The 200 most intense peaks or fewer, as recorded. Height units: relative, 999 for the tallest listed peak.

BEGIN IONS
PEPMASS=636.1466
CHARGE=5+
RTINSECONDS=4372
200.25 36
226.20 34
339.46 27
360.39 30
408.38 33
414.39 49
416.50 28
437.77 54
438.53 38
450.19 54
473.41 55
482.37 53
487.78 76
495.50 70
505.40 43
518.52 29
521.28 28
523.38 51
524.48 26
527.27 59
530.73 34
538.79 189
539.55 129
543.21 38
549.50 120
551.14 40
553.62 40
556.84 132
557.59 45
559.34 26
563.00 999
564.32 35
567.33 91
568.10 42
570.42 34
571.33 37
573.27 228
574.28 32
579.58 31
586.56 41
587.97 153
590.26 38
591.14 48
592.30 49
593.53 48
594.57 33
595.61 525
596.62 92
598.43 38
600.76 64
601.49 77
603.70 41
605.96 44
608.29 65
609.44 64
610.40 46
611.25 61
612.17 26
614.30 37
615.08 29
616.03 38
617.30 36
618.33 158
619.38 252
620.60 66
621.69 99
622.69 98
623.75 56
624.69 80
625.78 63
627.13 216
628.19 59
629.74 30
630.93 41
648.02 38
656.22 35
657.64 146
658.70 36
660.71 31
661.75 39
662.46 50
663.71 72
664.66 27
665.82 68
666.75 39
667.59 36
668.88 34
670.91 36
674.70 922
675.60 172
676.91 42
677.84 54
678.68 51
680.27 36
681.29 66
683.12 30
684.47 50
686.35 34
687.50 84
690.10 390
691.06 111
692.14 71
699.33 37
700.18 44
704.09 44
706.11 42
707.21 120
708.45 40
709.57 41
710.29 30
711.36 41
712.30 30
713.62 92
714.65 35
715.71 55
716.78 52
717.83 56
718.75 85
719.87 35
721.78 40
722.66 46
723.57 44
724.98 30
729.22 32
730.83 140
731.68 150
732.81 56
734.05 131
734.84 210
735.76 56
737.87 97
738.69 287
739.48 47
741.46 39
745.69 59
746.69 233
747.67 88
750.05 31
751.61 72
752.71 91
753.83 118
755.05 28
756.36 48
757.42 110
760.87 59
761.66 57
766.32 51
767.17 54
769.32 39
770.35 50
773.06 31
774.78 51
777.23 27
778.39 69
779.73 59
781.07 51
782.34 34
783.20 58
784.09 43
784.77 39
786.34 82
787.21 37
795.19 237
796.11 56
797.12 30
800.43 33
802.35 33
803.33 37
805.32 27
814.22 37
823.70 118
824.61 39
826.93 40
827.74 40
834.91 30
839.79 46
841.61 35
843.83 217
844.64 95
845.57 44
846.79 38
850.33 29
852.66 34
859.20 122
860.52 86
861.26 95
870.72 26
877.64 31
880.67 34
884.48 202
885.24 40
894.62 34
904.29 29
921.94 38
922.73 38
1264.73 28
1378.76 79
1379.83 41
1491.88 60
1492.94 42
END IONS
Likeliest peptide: [Carbamidomethyl]-IADALASAAGHLDDLPGALSALSDLHAHKLR
Chance of being right: 0.25
Other candidates: IAD[Carbamidomethyl]ALASAAGHLDDLPGALSALSDLHAHKLR (confidence 0.25)
The peaks do not settle the modification site.
Observed mass: 3175.697 Da
Ion assignments for the leading candidate:
- 563.00: y_16³⁺
- 674.70: y_12²⁺
- 595.61: y_10²⁺
- 690.10: b_14²⁺
- 795.19: y_15²⁺ or b_16²⁺
- 746.69: b_15²⁺
- 843.83: y_16²⁺
- 538.79: y_9²⁺
- 730.83: y_13²⁺
- 859.20: b_18²⁺
- 823.70: b_17²⁺
- 1378.76: b_14
- 770.35: b_8
- 1379.83: b_14 iso1
- 699.33: b_7

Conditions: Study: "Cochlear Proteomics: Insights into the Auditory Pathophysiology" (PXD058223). Material from Mus musculus was analysed. Cochleae lysed in 8 M urea, reduced with DTT, alkylated with iodoacetamide, trypsin digested, C18 desalted; nano-LC-MS/MS on an LTQ Orbitrap Velos, data-dependent acquisition, label-free quantification. Enzyme used for proteolysis: trypsin. Acquisition details: instrument LTQ Orbitrap Velos, fragmentation CID. Fragment m/z values are accurate only to about 0.5.